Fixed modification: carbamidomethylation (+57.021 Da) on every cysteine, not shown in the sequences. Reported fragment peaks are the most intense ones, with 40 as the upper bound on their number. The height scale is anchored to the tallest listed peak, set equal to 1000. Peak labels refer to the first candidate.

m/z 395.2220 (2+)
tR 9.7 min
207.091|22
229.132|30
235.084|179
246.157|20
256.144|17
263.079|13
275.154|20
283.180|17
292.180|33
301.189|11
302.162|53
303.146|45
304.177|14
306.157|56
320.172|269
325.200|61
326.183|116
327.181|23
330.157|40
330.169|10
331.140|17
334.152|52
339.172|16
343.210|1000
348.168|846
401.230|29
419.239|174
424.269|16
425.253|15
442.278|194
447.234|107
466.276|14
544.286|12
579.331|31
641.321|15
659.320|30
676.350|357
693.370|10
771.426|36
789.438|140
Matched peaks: y2 246.157; y3 343.210; y4 442.278; y5 579.331; y6 676.350; b3 348.168; b4 447.234; b5 544.286; y2-NH3 229.132; y3-H2O 325.200; y3-NH3 326.183; y4-H2O 424.269; y4-NH3 425.253; y6-NH3 659.320; y6-NH3++ 330.169; b3-H2O 330.157; a3 320.172; a4 419.239; prec 789.438; int(D[Dehydrated]H) 235.084; int(D[Dehydrated]HV) 334.152
Assignment: ID[Dehydrated]HVPAR - 0.90
Modifications: dehydration on D2 | Molecular formula: C35H56N12O9 | Cleavages seen: 5 of 6 | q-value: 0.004 | Protein match: TonB-dependent receptor (CCNA_01859, A0A0H3C8C8) | Location: 574-580 | Organism: Caulobacter vibrioides | Precursor neutral mass: 788.429 Da

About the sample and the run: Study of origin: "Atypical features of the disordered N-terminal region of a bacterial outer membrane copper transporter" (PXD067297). The specimen is from Caulobacter vibrioides NA1000. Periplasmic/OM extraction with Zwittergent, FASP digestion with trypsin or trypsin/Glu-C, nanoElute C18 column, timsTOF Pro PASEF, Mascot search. Sample details: strain: NA1000; medium: PYE. Proteolysis: trypsin. Spectra were acquired on timsTOF Pro.